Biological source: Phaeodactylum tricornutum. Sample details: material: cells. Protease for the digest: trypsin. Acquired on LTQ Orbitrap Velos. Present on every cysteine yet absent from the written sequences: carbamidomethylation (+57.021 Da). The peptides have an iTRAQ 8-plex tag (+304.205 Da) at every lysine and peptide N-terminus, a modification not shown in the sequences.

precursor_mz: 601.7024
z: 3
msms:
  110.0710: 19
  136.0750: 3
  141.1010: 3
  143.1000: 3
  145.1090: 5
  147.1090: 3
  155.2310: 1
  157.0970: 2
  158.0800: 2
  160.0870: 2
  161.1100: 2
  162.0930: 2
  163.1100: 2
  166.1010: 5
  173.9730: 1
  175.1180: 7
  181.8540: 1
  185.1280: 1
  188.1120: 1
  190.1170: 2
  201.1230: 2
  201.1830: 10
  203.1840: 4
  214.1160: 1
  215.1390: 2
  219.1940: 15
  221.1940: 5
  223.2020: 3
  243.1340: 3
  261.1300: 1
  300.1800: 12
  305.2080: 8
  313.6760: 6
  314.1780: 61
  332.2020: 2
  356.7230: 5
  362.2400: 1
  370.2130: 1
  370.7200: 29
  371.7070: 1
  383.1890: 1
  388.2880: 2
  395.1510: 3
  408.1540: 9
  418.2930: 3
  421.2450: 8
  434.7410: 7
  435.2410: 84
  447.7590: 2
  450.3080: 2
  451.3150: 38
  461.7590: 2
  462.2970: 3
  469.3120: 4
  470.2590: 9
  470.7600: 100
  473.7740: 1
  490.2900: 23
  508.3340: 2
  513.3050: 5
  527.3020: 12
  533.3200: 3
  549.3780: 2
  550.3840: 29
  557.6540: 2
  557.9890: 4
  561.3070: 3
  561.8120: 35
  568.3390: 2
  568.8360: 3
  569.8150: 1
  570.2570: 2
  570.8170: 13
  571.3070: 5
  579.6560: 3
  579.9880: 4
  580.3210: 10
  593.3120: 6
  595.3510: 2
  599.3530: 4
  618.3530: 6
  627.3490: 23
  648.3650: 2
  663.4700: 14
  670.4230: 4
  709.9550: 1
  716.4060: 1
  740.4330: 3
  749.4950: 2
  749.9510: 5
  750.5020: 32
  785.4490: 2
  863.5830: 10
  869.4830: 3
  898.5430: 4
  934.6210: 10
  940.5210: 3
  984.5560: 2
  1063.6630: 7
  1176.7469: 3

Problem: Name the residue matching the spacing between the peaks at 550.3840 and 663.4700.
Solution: For a gap of 113.0860, the match is leucine or isoleucine (L/I), with residue mass 113.0841.

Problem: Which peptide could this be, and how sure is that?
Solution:
1. GGAHLEALSLVK, probability 99%

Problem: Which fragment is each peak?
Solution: 451.3150 -> y1, 550.3840 -> y2, 663.4700 -> y3, 750.5020 -> y4, 863.5830 -> y5, 934.6210 -> y6, 1063.6630 -> y7, 1176.7469 -> y8, 490.2900 -> b3, 627.3490 -> b4, 314.1780 -> b4 2+, 740.4330 -> b5, 370.7200 -> b5 2+, 869.4830 -> b6, 435.2410 -> b6 2+, 940.5210 -> b7, 470.7600 -> b7 2+, 527.3020 -> b8 2+, 570.8170 -> b9 2+, 461.7590 -> b7-H2O 2+, 561.8120 -> b9-H2O 2+, 618.3530 -> b10-H2O 2+, 462.2970 -> a3, 599.3530 -> a4, 185.1280 -> int AL, 201.1230 -> int LS, 215.1390 -> int LE-CO, 243.1340 -> int LE, 110.0710 -> immonium H

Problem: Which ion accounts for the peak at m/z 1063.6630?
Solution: For m/z 1063.6630, the assignment is y7: the last 7 residues (EALSLVK), charge 1+.

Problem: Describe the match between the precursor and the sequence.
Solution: By calculation the m/z is 601.7031, which means an error of -1.2 ppm.

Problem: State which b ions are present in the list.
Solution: b3, b4, b5, b6, b7, b8 and b9.